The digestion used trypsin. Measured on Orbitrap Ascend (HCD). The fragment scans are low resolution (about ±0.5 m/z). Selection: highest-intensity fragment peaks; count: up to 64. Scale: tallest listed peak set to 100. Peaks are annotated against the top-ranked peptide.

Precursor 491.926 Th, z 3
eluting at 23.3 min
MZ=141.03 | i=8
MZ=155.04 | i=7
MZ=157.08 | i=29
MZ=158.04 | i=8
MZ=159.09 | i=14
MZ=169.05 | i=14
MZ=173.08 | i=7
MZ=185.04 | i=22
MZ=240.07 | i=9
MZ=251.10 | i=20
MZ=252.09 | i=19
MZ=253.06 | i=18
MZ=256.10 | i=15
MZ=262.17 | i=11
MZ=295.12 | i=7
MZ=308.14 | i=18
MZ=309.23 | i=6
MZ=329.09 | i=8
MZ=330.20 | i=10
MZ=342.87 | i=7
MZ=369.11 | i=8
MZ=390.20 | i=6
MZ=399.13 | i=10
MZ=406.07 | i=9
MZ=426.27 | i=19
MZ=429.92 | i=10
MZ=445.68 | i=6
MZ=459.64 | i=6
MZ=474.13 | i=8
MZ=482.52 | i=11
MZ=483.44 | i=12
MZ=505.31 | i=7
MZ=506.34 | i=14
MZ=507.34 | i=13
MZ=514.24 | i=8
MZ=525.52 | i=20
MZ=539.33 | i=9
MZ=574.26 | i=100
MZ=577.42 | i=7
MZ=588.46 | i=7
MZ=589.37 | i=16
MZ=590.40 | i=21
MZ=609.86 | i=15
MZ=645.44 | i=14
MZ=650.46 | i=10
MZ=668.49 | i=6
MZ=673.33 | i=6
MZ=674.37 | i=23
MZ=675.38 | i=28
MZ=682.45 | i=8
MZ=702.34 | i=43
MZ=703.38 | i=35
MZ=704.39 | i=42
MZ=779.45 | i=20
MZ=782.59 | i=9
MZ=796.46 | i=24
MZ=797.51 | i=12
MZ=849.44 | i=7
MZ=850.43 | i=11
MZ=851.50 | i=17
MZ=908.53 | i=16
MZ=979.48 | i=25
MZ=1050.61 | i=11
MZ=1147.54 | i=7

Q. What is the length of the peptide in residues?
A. The peptide has 14 residues.

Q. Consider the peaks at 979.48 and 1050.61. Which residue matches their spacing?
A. Observed 71.13, residue mass 71.04, matched to alanine (A).

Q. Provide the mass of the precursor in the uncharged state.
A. Multiplying (m/z − 1.00728) by 3 gives a neutral mass of 1472.756 Da.

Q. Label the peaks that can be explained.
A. 157.08 [a2], 185.04 [y1 or b2], 256.10 [y2 or b3], 390.20 [y6^2], 445.68 [y7-18^2], 514.24 [y4], 574.26 [y10^2], 609.86 [y11^2 or b12^2], 645.44 [y12^2 or b13^2], 702.34 [y13^2], 779.45 [y6], 908.53 [y7], 979.48 [y8], 1050.61 [y9], 1147.54 [y10]

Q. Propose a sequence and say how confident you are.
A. ALAAPAAEEK[Label:13C(6)15N(2)]EEAR[Label:13C(6)15N(4)]
Match confidence: 0.99